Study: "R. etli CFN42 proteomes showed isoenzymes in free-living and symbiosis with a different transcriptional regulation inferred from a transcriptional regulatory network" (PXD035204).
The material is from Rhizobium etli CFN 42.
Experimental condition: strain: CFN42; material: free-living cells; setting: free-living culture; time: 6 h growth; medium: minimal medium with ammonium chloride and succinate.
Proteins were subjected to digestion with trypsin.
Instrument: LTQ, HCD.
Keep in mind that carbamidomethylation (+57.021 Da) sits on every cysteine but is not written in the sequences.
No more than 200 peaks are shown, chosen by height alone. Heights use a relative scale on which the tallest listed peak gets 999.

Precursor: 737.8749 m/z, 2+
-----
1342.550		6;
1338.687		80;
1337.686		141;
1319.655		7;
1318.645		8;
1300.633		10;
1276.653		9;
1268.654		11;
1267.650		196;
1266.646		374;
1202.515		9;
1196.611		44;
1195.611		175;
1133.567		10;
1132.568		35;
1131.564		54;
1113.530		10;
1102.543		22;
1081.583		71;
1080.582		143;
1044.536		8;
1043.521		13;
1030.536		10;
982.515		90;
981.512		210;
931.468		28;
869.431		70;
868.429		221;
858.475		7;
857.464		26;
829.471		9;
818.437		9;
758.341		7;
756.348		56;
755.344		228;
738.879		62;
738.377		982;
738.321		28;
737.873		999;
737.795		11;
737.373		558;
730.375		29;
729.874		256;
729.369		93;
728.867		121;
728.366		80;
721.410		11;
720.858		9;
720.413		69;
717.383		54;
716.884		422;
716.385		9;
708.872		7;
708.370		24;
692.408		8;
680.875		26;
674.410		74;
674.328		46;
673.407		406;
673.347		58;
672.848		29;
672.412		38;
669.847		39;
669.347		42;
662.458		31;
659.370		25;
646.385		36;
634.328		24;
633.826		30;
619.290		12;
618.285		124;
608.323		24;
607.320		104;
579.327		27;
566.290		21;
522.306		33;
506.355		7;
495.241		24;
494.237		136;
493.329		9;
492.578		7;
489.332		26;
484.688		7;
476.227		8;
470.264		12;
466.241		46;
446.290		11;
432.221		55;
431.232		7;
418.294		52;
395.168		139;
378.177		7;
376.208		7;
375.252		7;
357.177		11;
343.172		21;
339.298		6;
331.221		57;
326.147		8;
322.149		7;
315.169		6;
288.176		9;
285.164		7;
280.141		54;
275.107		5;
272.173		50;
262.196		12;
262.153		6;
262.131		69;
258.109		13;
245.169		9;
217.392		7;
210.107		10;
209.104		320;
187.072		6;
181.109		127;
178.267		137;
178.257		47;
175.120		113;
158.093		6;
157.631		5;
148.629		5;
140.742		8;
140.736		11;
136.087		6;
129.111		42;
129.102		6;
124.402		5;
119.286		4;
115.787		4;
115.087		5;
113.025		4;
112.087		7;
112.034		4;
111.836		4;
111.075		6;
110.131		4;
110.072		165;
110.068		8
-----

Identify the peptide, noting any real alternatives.
1. HAADVIIHGEAGER (99%)

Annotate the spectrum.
{"737.873": "parent++", "738.377": "parent++ isotope", "1266.646": "y12+", "209.104": "b2+", "755.344": "y7+", "868.429": "y8+", "981.512": "y9+", "1267.650": "y12+ isotope", "1195.611": "y11+", "110.072": "imm H", "1080.582": "y10+", "1337.686": "y13+", "395.168": "b4+", "494.237": "b5+", "181.109": "a2+", "618.285": "y6+", "728.867": "parent-H2O++", "175.120": "y1+", "607.320": "b6+", "729.369": "parent-H2O++ isotope", "982.515": "y9+ isotope", "1338.687": "y13+ isotope", "1081.583": "y10+ isotope", "869.431": "y8+ isotope", "262.131": "b3-H2O+", "738.879": "parent++ 2nd isotope", "756.348": "y7+ isotope", "432.221": "y4+", "280.141": "b3+", "466.241": "a5+", "1196.611": "y11+ isotope", "669.347": "y13++", "669.847": "y13++ isotope", "633.826": "y12++", "579.327": "a6+", "857.464": "b8+", "495.241": "b5+ isotope", "634.328": "y12++ isotope", "608.323": "b6+ isotope", "343.172": "y3-H2O+", "258.109": "internal-AAD", "1043.521": "b10+", "619.290": "y6+ isotope", "1268.654": "y12+ 2nd isotope", "357.177": "internal-AADV", "210.107": "b2+ isotope", "1300.633": "b13+", "829.471": "a8+", "476.227": "b5-H2O+", "858.475": "b8+ isotope", "378.177": "y7++", "112.087": "imm R-NH3", "111.075": "imm H isotope", "158.093": "y1-NH3+", "187.072": "internal-AD"}

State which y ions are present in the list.
y1, y4, y6, y7, y8, y9, y10, y11, y12 and y13.

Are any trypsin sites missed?
No missed sites.

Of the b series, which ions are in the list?
b2, b3, b4, b5, b6, b8, b10 and b13.